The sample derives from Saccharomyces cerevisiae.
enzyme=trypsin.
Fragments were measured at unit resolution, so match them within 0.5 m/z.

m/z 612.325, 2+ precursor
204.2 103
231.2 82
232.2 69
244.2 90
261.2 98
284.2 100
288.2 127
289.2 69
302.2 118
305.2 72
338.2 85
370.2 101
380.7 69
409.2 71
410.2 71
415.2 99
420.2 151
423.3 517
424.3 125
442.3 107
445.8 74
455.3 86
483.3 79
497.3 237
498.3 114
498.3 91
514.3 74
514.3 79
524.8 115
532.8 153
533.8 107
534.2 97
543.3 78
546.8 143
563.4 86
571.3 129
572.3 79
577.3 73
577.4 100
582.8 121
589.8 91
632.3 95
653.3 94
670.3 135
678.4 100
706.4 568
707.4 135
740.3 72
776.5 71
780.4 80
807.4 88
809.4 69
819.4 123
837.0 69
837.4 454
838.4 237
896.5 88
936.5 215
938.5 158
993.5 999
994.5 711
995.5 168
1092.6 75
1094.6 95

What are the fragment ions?
231.2 y2 +VL | 288.2 y3 +G | 938.5 y9 | 423.3 b4 | 577.4 b6 +PG | 706.4 b7 +E | 837.4 b8 +M | 936.5 b9 +V | 993.5 b10 +G | 497.3 b10++ | 1092.6 b11 +V | 546.8 b11++ | 819.4 b8-H2O | 678.4 a7 | 809.4 a8 | 424.3 b4 isotope | 707.4 b7 isotope | 838.4 b8 isotope | 994.5 b10 isotope

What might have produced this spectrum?
1) SVVHPGEMVGVL (prob. 0.99)

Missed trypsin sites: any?
It has none.

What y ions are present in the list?
y2, y3 and y9.

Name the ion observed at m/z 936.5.
The ion at m/z 936.5 is b9, corresponding to the first 9 residues (SVVHPGEMV), charge 1+.